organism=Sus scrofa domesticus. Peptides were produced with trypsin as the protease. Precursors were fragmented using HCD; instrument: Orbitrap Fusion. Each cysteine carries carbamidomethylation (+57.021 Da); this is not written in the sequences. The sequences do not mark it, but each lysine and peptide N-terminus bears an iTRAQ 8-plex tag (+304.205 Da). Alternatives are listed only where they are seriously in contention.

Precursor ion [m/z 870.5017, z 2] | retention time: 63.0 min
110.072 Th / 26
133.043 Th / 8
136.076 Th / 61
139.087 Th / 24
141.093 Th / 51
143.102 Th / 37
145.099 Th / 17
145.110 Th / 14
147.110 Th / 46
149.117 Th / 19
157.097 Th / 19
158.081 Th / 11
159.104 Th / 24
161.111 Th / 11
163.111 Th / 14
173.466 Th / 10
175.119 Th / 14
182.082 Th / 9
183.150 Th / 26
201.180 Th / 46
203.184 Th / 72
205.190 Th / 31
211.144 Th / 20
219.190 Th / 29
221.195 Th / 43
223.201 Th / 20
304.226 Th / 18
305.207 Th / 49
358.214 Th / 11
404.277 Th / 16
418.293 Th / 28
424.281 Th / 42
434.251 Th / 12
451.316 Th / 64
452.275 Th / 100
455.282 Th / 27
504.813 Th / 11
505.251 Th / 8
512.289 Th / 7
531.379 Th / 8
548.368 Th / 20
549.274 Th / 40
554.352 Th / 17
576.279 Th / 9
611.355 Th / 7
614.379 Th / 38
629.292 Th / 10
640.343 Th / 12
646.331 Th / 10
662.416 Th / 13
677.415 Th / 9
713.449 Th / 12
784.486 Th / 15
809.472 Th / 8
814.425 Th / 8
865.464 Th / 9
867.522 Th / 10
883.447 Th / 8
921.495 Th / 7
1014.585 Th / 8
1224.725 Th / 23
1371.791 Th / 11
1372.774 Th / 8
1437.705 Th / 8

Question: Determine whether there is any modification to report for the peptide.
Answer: The answer is yes: oxidation on M5.

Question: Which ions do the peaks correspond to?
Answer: y1 at 451.32, y2 at 614.38, y3 at 713.45, y4 at 784.49, b1 at 452.28, b3 at 662.42, b4 at 809.47, y5-CH4SO at 867.52, y6-CH4SO at 1014.59, y8-CH4SO at 1224.73, a1 at 424.28, int. PLFM(+15.99)A at 576.28, imm(Y) at 136.08

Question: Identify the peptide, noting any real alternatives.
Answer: {"FPLFM(+15.99)AVYK": "firm, 99%"}

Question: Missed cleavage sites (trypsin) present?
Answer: None.